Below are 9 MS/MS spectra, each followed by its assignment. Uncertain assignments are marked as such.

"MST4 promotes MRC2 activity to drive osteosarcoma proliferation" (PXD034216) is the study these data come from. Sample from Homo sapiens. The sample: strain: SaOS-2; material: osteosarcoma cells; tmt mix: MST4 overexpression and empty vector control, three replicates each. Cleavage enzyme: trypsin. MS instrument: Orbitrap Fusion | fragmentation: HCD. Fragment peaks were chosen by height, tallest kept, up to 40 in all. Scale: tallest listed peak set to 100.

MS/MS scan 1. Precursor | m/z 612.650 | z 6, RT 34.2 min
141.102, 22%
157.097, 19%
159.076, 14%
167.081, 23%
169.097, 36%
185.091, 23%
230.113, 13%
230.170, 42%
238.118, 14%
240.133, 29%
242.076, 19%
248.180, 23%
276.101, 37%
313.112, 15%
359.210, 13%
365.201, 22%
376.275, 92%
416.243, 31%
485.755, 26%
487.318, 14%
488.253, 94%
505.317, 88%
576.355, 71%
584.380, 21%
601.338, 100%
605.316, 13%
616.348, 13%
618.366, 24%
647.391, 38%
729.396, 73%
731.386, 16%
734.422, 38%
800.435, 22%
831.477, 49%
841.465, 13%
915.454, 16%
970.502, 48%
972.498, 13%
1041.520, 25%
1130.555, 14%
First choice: (tmt)-EELQAN(deam)GSAPAADK(tmt)EEPAAAGSGAASPSAAEK(tmt), probability 90%
Assignments: {"376.28": "y1 +K(tmt)", "505.32": "y2 +E", "576.36": "y3 +A", "647.39": "y4 +A", "734.42": "y5 +S", "831.48": "y6 +P", "416.24": "y6++", "359.21": "b1 +(tmt)-E", "488.25": "b2 +E", "601.34": "b3 +L", "729.40": "b4 +Q", "800.44": "b5 +A", "915.45": "b6 +N(deam)", "1130.56": "b9 +GSA", "141.10": "internal AP-CO", "157.10": "internal SP-CO", "159.08": "internal SA", "167.08": "internal SP-H2O", "169.10": "internal AP", "185.09": "internal SP", "230.11": "internal AAS", "240.13": "internal APA", "616.35": "internal K(tmt)EE", "841.47": "internal PAADK(tmt)E", "230.17": "cleaved tag"}

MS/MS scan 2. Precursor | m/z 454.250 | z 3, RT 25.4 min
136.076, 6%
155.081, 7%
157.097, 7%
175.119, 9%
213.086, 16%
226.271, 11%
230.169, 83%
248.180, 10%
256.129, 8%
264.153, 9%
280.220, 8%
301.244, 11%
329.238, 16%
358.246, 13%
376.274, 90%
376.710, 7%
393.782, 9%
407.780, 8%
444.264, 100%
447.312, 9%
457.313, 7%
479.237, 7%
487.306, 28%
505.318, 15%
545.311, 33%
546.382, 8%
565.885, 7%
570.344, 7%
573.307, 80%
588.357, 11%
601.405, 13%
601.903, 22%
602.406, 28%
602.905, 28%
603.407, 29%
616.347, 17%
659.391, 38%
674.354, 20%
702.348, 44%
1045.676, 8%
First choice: (tmt)-VDEEAT(-h2o)EK(tmt), probability 90%
Assignments: {"376.27": "y1 +K(tmt)", "505.32": "y2 +E", "588.36": "y3 +T(-h2o)", "659.39": "y4 +A", "329.24": "b1 +(tmt)-V", "444.26": "b2 +D", "573.31": "b3 +E", "702.35": "b4 +E", "487.31": "y2-H2O", "570.34": "y3-H2O", "301.24": "a1", "545.31": "a3", "674.35": "a4", "155.08": "internal AT(-h2o)", "213.09": "internal T(-h2o)E", "230.17": "cleaved tag"}

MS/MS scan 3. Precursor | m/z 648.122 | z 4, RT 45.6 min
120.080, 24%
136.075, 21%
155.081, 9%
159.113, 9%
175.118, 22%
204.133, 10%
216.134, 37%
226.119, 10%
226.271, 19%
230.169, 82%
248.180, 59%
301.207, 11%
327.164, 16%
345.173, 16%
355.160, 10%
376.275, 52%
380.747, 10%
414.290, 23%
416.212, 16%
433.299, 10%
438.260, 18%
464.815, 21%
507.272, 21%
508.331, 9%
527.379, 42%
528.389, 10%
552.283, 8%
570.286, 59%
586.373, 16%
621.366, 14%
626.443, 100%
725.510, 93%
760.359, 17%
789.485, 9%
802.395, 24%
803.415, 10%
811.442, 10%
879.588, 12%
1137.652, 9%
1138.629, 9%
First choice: (tmt)-K(tmt)ILDSVGIEADDDRLN(deam)K(tmt), probability 85% / another sequence or form, probability 15%
Assignments: {"376.28": "y1 +K(tmt)", "380.75": "y4++ +RLN(deam)", "438.26": "y5++ +D", "464.82": "b4++", "508.33": "b5++ +S", "586.37": "b7++ +VG", "230.17": "cleaved tag"}

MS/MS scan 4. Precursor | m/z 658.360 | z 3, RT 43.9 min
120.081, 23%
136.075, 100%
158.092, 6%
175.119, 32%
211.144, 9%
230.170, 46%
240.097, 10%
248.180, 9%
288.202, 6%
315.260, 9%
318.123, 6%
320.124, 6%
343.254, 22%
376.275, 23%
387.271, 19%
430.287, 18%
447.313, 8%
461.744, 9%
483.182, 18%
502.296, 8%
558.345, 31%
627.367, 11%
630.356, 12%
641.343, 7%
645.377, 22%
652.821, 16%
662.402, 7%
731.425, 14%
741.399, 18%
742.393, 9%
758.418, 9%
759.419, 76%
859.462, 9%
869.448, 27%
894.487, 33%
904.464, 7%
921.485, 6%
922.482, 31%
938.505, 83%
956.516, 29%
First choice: none found

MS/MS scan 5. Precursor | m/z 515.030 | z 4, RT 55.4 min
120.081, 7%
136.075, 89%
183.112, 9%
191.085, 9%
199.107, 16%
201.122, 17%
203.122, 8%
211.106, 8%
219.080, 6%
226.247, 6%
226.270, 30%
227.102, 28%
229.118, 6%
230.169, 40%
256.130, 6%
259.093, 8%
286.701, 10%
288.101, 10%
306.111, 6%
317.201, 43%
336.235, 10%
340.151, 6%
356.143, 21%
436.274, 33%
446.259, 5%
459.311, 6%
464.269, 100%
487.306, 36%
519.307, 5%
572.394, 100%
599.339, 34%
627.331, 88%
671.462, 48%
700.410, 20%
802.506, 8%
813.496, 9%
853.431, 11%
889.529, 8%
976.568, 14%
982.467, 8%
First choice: (tmt)-SFYPEEVSSMVLT(-h2o)K(tmt), probability 90%
Assignments: {"459.31": "y2 +T(-h2o)K(tmt)", "572.39": "y3 +L", "286.70": "y3++", "671.46": "y4 +V", "336.24": "y4++", "802.51": "y5 +M", "889.53": "y6 +S", "976.57": "y7 +S", "317.20": "b1 +(tmt)-S", "464.27": "b2 +F", "627.33": "b3 +Y", "853.43": "b5 +PE", "982.47": "b6 +E", "446.26": "b2-H2O", "436.27": "a2", "599.34": "a3", "191.09": "internal SM-CO", "199.11": "internal PE-CO", "201.12": "internal EV-CO", "211.11": "internal EV-H2O", "219.08": "internal SM", "227.10": "internal PE", "229.12": "internal EV", "259.09": "internal EE", "288.10": "internal SSM-H2O", "306.11": "internal SSM", "356.14": "internal PEE", "120.08": "imm. F", "136.08": "imm. Y", "230.17": "cleaved tag"}

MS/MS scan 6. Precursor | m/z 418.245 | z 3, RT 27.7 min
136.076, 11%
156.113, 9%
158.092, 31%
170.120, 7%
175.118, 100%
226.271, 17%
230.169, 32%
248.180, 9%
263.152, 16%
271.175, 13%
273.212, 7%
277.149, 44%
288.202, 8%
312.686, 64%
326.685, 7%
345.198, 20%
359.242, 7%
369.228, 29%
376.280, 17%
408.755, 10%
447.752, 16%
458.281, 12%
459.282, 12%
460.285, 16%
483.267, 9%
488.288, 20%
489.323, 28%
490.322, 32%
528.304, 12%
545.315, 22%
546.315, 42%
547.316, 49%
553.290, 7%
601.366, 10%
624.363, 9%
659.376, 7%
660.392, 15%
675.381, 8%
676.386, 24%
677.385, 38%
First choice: (tmt)-EH(cam)VIEALR, probability 75% / another sequence or form, probability 25%
Assignments: {"175.12": "y1 +R", "288.20": "y2 +L", "359.24": "y3 +A", "488.29": "y4 +E", "601.37": "y5 +I", "553.29": "b2 +(tmt)-EH(cam)", "277.15": "b2++", "326.69": "b3++ +V", "447.75": "b5++ +IE", "483.27": "b6++ +A", "158.09": "y1-NH3", "271.18": "y2-NH3", "624.36": "a3", "230.17": "cleaved tag"}

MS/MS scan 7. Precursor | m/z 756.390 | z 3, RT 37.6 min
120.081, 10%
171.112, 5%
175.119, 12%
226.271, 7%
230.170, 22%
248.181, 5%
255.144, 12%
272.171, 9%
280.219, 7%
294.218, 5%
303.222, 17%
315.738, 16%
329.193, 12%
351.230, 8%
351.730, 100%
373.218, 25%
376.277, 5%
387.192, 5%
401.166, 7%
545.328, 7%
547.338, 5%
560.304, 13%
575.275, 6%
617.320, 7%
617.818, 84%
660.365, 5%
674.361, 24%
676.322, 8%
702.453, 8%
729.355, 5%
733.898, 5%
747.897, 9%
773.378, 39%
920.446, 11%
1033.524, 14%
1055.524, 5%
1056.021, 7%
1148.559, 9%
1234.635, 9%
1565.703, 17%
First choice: (tmt)-K(tmt)N(deam)SSQDDLFPTSDTPR, probability 99%
Assignments: {"175.12": "y1 +R", "272.17": "y2 +P", "373.22": "y3 +T", "575.28": "y5 +SD", "676.32": "y6 +T", "773.38": "y7 +P", "387.19": "y7++", "920.45": "y8 +F", "1033.52": "y9 +L", "1148.56": "y10 +D", "1565.70": "y14", "294.22": "b1++ +(tmt)-K(tmt)", "702.45": "b2 +N(deam)", "351.73": "b2++", "560.30": "b6++", "1234.64": "b7 +D", "617.82": "b7++", "674.36": "b8++ +L", "747.90": "b9++ +F", "255.14": "y2-NH3", "401.17": "internal PTSD", "120.08": "imm. F", "230.17": "cleaved tag"}

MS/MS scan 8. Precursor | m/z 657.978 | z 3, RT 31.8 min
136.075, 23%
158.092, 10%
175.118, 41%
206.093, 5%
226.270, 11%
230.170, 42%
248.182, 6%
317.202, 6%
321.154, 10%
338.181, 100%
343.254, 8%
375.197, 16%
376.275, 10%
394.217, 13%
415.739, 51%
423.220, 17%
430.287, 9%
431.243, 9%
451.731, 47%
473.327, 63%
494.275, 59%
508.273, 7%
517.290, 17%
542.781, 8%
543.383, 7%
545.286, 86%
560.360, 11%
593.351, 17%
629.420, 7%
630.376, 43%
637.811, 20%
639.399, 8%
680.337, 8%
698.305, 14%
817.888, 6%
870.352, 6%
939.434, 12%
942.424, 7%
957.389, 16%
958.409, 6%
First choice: (tmt)-SLYH(cam)DISGDTSGDYR, probability 75% / another sequence or form, probability 25%
Assignments: {"175.12": "y1 +R", "338.18": "y2 +Y", "698.31": "y6", "870.35": "y8 +GD", "957.39": "y9 +S", "317.20": "b1 +(tmt)-S", "430.29": "b2 +L", "593.35": "b3 +Y", "394.22": "b4++ +H(cam)", "451.73": "b5++ +D", "508.27": "b6++ +I", "637.81": "b9++ +SGD", "158.09": "y1-NH3", "321.15": "y2-NH3", "542.78": "b7-H2O++", "136.08": "imm. Y", "230.17": "cleaved tag"}

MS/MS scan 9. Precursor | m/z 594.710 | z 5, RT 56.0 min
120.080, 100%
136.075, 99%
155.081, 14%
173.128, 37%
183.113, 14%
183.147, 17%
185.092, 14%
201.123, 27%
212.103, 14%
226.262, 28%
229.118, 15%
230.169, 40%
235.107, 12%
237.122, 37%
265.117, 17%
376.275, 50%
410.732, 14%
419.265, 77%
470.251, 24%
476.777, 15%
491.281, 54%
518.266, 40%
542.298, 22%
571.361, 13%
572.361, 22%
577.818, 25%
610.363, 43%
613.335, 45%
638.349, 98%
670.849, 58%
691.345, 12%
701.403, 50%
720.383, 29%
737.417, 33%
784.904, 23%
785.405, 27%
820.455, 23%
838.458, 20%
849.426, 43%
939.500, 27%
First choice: (tmt)-GFGFVTYATVEEVDAAMN(deam)ARPHK(tmt), probability 98%
Assignments: {"376.28": "y1 +K(tmt)", "419.27": "y5++", "476.78": "y6++ +N(deam)", "542.30": "y7++ +M", "577.82": "y8++ +A", "613.34": "y9++ +A", "670.85": "y10++ +D", "720.38": "y11++ +V", "784.90": "y12++ +E", "849.43": "y13++ +E", "491.28": "b3 +(tmt)-GFG", "638.35": "b4 +F", "737.42": "b5 +V", "838.46": "b6 +T", "820.46": "b6-H2O", "173.13": "internal VT-CO", "183.11": "internal VT-H2O", "201.12": "internal VT", "229.12": "internal VE", "235.11": "internal YA", "237.12": "internal TY-CO", "265.12": "internal TY", "120.08": "imm. F", "136.08": "imm. Y", "230.17": "cleaved tag", "785.41": "y12++ M+1"}